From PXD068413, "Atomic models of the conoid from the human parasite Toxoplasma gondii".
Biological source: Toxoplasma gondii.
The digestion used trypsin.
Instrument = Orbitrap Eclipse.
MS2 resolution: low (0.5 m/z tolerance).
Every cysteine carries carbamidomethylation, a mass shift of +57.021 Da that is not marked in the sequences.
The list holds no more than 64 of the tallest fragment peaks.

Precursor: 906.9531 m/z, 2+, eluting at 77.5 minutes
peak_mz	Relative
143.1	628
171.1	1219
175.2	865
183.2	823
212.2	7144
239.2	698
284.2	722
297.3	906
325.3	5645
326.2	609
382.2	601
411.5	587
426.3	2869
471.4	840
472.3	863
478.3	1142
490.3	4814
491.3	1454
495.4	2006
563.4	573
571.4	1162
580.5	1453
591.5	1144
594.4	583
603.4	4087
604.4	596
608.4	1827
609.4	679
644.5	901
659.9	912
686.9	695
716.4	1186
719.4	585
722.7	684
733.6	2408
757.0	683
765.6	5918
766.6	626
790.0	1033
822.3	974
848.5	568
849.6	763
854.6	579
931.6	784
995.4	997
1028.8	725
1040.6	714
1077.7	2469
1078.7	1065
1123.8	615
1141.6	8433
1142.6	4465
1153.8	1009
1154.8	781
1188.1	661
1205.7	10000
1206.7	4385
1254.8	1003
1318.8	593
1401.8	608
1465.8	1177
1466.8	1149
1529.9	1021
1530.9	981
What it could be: {"GLLPNIPLM[Oxidation]ENDPAM[Oxidation]R": "99%"}
Modified residues: oxidation on M9 and oxidation on M15 | Molecular formula: C77H129N21O25S2 | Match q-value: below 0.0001
Assignments: 175.2 (y1) | 490.3 (y4) | 719.4 (y6) | 848.5 (y7) | 995.4 (y8) | 1205.7 (y10) | 603.4 (y10 2+) | 1318.8 (y11) | 659.9 (y11 2+) | 1529.9 (y13) | 765.6 (y13 2+) | 171.1 (b2) | 284.2 (b3) | 495.4 (b5) | 608.4 (b6) | 594.4 (y10-H2O 2+) | 478.3 (b5-NH3) | 591.5 (b6-NH3) | 1077.7 (b10-NH3) | 143.1 (a2) | 580.5 (a6) | 491.3 (y4 iso1) | 609.4 (b6 iso1) | 1078.7 (b10-NH3 iso1) | 1206.7 (y10 iso1) | 1530.9 (y13 iso1)